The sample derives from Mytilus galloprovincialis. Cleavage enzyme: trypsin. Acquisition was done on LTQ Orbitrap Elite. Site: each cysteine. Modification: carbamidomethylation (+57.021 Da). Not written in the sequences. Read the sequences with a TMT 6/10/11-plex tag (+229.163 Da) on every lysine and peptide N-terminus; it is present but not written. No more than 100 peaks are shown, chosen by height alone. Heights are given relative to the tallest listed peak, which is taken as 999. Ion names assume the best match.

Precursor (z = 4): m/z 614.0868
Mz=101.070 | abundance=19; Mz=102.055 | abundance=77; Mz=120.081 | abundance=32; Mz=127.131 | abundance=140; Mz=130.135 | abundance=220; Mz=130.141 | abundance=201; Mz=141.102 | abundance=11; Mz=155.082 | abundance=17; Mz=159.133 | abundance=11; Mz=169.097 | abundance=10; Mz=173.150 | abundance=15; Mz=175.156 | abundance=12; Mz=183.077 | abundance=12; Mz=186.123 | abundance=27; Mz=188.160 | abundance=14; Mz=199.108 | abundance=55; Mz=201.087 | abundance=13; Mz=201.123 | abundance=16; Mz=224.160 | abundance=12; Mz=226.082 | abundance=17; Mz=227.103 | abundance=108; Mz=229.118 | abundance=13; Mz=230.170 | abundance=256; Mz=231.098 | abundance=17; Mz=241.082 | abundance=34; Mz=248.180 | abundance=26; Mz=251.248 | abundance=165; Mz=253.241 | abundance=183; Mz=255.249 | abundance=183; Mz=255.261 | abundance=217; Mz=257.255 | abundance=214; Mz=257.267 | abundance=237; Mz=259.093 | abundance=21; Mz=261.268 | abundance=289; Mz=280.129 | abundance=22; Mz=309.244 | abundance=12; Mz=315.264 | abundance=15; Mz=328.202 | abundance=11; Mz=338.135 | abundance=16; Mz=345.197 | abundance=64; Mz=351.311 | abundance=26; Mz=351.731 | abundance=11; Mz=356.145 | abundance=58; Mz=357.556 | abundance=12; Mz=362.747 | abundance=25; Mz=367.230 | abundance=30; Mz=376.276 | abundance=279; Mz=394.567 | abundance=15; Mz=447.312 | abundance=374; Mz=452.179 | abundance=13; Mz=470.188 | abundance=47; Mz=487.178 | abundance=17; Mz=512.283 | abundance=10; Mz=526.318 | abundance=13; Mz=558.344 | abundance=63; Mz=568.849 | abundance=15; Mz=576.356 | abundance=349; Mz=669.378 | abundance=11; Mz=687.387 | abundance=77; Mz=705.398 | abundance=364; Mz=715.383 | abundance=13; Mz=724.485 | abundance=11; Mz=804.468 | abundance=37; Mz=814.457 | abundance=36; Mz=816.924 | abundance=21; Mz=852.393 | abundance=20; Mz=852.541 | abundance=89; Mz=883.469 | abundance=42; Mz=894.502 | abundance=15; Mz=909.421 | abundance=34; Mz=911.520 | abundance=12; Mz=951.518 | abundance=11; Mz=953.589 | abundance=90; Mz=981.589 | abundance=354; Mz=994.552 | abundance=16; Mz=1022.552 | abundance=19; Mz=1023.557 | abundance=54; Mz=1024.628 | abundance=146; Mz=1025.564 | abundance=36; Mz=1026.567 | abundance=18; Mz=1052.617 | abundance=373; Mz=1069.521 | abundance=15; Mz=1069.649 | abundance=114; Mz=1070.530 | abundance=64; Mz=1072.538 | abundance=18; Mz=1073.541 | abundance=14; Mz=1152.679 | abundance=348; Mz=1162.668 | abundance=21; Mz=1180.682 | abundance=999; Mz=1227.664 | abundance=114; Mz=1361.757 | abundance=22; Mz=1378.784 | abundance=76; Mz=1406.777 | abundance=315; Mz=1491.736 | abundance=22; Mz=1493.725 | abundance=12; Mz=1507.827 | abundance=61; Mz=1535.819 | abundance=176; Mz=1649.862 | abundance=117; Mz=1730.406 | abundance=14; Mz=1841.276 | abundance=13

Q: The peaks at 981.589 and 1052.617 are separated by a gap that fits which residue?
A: Gap of 71.028 observed, consistent with residue mass 71.037 for alanine (A).

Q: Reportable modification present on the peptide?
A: No, nothing to report.

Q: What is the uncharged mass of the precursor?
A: 2452.318 Da = 4 × (m/z − 1.00728).

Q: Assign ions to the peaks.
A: 1180.682 b(6), 447.312 y(2), 1052.617 b(5), 705.398 y(4), 981.589 b(4), 576.356 y(3), 1406.777 b(8), 376.276 y(1), 230.170 intact tag, 130.135 tag reporter, 130.141 tag reporter, 1535.819 b(9), 1024.628 a(5), 127.131 tag reporter, 1649.862 b(10), 227.103 internal-PE, 953.589 a(4), 852.541 b(3), 102.055 imm E, 687.387 y(4)-H2O, 1378.784 a(8), 558.344 y(3)-H2O, 1507.827 a(9), 356.145 internal-PEE, 199.108 internal-PE-CO, 470.188 internal-PEEN, 804.468 y(5), 241.082 internal-EE-H2O, 367.230 b(1), 362.747 b(2)²⁺, 1162.668 b(6)-H2O, 816.924 b(10)-NH3²⁺, 259.093 internal-EE, 101.070 imm Q, 231.098 internal-EE-CO, 338.135 internal-PEE-H2O, 201.123 internal-VE-CO, 201.087 internal-EA, 229.118 internal-VE, 183.077 internal-EA-H2O, 224.160 y(2)²⁺, 724.485 b(2)

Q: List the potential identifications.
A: {"HKQEAQPEENVEEAK": "almost certain, 99%"}

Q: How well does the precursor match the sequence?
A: The deviation from the calculated m/z of 614.0864 is +0.6 ppm.

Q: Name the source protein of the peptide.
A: Neutral alpha-glucosidase AB (MGAL_10B088361, A0A8B6E2Z9), residues 176 to 190.

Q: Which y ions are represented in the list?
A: y1, y2, y3, y4 and y5.

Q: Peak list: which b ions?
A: b1, b2, b3, b4, b5, b6, b8, b9 and b10.